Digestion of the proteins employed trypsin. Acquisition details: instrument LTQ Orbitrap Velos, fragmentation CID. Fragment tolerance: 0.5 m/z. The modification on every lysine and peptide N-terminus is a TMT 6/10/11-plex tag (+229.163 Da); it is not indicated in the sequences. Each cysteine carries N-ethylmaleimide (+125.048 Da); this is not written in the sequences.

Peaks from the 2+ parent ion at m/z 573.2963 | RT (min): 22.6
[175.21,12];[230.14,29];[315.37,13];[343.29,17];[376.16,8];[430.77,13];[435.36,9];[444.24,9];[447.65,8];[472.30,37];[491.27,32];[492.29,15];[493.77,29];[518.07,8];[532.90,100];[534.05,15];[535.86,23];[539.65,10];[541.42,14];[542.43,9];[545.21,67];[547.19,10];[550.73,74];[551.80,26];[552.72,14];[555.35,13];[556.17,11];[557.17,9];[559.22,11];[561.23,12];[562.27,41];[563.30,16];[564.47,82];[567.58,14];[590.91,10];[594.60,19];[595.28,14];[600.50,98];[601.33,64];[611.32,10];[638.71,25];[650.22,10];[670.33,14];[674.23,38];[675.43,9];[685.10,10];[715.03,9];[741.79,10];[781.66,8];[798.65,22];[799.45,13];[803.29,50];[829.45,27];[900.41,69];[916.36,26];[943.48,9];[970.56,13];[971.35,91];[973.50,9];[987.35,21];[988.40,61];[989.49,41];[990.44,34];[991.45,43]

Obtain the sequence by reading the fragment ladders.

The precursor appears at m/z 573.2963 with charge 2+; its neutral mass is 1144.578 Da.

Here is the y series, read from the C-terminus and starting from water plus a proton (19.018):
y1 175.21: +156.19 = R
y ion 545.21: +370.00 = a stretch of undetermined residues
y ion 674.23: +129.02 = E
y ion 803.29: +129.06 = E
The gap from the last y ion to the whole peptide (MH+) is 342.30, which corresponds to L/I with the terminal +229.16

b series read N-terminus first; origin at a proton (1.007):
b1 343.29: +342.28 = L/I with the terminal +229.16
b2 472.30: +129.01 = E
b ion 829.45: +357.15 = a mass that would fit K(+229.16), or C(+125.05) + E
b ion 900.41: +70.96 = A
b ion 971.35: +70.94 = A
Last b ion to MH+ minus water: 156.22 = R

Across the two ladders, b 829.45 to the complement of y 545.21: 228.07 = C(+125.05)

The peptide assignment is IEECAAR, for which the calculated mass is 1144.575 Da. Note that the steps do not separate L from I.

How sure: 0.99
Explained peaks: 175.21: y1 | 545.21: y4 | 674.23: y5 | 803.29: y6 | 343.29: b1 | 472.30: b2 | 829.45: b4 | 900.41: b5 | 971.35: b6 | 444.24: a2 | 943.48: a6 | 564.47: precursor-H2O(2+)